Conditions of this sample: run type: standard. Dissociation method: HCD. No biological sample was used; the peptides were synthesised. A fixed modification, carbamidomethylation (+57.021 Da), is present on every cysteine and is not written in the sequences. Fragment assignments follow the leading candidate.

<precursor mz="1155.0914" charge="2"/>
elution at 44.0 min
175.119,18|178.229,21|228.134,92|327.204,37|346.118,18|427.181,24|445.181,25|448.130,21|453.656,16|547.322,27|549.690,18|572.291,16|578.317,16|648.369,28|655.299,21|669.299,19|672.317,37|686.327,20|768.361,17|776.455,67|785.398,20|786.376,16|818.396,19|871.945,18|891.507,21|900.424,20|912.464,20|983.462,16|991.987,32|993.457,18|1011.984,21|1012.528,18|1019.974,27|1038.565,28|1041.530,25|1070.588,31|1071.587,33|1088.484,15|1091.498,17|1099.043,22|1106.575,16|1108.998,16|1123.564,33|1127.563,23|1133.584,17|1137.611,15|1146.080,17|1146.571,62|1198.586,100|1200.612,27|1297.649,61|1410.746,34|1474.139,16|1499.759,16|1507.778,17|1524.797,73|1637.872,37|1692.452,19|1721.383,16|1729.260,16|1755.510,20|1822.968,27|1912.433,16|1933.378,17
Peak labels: y1 (175.12), b2 (228.13), b3 (327.20), CGQ internal (346.12), y5 (547.32), y6 (648.37), b6-NH3 (655.30), b6 (672.32), b7-NH3 (768.36), y7 (776.46), b7 (785.40), y17²⁺ (991.99), b9 (1012.53), y9 (1038.57), y18²⁺ (1041.53), precursor-H2O²⁺ (1146.08), precursor-NH3²⁺ (1146.57), y10 (1198.59), y11 (1297.65), y12 (1410.75), y13-NH3 (1507.78), y13 (1524.80), y14 (1637.87), y16 (1822.97)
Candidate peptides: {"INVCGQLNLVCFDKTGTLTR": "very strong, 99%"}
Modified residues: only the fixed ones | Precursor error: +0.6 ppm | Matched intensity: 53% | Order not fixed by the main ion series: I1-N2, G5-Q6, F12-D13, G16-T19